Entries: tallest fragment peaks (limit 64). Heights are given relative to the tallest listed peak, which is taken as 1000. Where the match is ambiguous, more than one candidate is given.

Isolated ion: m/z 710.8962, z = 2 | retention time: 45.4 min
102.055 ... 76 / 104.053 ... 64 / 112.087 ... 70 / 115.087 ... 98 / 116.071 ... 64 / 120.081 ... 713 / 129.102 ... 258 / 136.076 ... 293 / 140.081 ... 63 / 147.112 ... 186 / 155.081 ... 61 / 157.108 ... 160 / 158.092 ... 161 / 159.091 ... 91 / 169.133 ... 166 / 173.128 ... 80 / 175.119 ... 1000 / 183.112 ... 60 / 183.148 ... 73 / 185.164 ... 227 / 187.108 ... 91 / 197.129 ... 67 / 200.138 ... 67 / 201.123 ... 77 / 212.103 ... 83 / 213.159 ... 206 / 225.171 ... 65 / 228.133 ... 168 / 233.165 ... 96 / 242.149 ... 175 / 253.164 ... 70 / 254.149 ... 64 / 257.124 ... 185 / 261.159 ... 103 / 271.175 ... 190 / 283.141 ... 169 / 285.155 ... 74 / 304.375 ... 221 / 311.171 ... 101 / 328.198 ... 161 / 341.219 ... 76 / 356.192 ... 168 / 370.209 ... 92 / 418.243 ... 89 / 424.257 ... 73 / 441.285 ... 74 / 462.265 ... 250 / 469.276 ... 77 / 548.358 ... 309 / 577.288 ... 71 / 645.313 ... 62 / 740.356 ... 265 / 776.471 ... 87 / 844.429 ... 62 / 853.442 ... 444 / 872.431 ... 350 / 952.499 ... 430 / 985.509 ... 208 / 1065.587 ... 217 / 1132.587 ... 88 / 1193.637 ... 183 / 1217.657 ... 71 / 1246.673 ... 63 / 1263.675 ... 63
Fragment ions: y1 (175.12), y7 (853.44), y8 (952.50), imm. Y (136.08), y6 (740.36), y4 (462.27), y9 (1065.59), y11 (1193.64), internal-GAL (242.15), b5 (356.19), b3 (228.13), y1-NH3 (158.09), a5 (328.20), y1-H2O (157.11), b6 (469.28), internal-VGAL (341.22), b4 (285.16), y5 (577.29), imm. R-NH3 (112.09), a3 (200.14), b13 (1246.67)
Best candidate: GAVGALVLYDVTSR
Match probability: 0.99
Alternatives: none in contention
PTMs: none; Molecular formula: C63H105N17O20; Calculated mass: 1419.7722 Da; Precursor error: +4.0 ppm; Matched intensity: 45%; Bonds covered: 9 of 13; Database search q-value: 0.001; Residues whose order the peaks leave open: G1-V3, V11-S13

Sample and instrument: The specimen is from Prorocentrum donghaiense. Sample details: material: cells (field phytoplankton); setting: coastal sea, dinoflagellate bloom area; extract: tryptic peptides, high-pH reversed-phase fraction. Cleavage enzyme: trypsin. Tandem mass spectra were obtained on Q Exactive HF by means of HCD fragmentation.